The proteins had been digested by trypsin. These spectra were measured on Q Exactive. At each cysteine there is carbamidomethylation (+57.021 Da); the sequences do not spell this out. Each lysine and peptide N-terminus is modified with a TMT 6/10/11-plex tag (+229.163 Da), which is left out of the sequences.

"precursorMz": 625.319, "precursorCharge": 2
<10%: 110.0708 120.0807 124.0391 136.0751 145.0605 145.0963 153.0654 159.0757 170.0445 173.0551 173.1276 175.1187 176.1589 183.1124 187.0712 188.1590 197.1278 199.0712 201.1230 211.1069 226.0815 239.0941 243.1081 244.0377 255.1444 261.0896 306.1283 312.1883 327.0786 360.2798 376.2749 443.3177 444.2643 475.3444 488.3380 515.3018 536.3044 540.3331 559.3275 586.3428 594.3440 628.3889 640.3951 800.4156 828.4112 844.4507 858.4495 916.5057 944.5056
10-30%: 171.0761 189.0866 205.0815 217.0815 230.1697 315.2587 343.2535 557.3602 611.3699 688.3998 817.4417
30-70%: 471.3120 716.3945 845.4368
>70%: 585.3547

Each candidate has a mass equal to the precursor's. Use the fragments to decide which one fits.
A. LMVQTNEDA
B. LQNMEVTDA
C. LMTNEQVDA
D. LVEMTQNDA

Result: B, LQNMEVTDA.

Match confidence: secure
Fragment annotation:
| m/z | ion |
|---|---|
| 205.0815 | y2 |
| 306.1283 | y3 |
| 343.2535 | b1 |
| 471.3120 | b2 |
| 585.3547 | b3 |
| 716.3945 | b4 |
| 845.4368 | b5 |
| 944.5056 | b6 |
| 187.0712 | y2-H2O |
| 828.4112 | b5-NH3 |
| 315.2587 | a1 |
| 443.3177 | a2 |
| 557.3602 | a3 |
| 688.3998 | a4 |
| 817.4417 | a5 |
| 916.5057 | a6 |
| 173.1276 | internal-VT-CO |
| 183.1124 | internal-VT-H2O |
| 189.0866 | internal-TD-CO |
| 199.0712 | internal-TD-H2O |
| 201.1230 | internal-VT |
| 217.0815 | internal-TD |
| 243.1081 | internal-QN |
| 261.0896 | internal-ME |
| 230.1697 | tag ion |